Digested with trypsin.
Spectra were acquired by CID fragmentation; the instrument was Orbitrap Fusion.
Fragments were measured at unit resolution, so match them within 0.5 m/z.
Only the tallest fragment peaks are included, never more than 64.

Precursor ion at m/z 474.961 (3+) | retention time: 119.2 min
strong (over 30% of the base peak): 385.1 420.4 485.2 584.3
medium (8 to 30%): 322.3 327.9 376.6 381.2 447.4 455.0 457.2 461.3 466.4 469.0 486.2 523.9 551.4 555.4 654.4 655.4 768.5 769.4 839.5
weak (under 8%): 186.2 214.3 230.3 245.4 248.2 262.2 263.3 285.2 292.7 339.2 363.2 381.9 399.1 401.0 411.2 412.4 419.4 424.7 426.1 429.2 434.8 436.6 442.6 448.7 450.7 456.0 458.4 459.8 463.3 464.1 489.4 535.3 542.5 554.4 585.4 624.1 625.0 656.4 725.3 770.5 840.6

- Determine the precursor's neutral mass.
  1421.861 Da = 3 × (m/z − 1.00728).

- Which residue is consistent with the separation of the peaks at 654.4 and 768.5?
  The observed gap, 114.1, agrees with the residue mass of asparagine (N), 114.0.

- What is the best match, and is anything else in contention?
  [TMT6plex]-LVLVNAVYFR
Probability: 0.99

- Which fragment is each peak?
  * 292.7 = y4++
* 322.3 = y2+
* 327.9 = b4++ or y5++
* 385.1 = y6++ or b5++
* 420.4 = b6++
* 434.8 = y7++
* 461.3 = b7-H2O++ or b7-NH3++
* 469.0 = prec-H2O+++
* 485.2 = y3+
* 486.2 = y3+ isotope
* 551.4 = b8++
* 555.4 = b3+
* 584.3 = y4+
* 585.4 = y4+ isotope
* 625.0 = b9++
* 654.4 = b4+
* 768.5 = b5+
* 769.4 = y6+
* 770.5 = y6+ isotope
* 839.5 = b6+
* 840.6 = b6+ isotope

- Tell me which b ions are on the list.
  b3, b4, b5, b6, b8 and b9.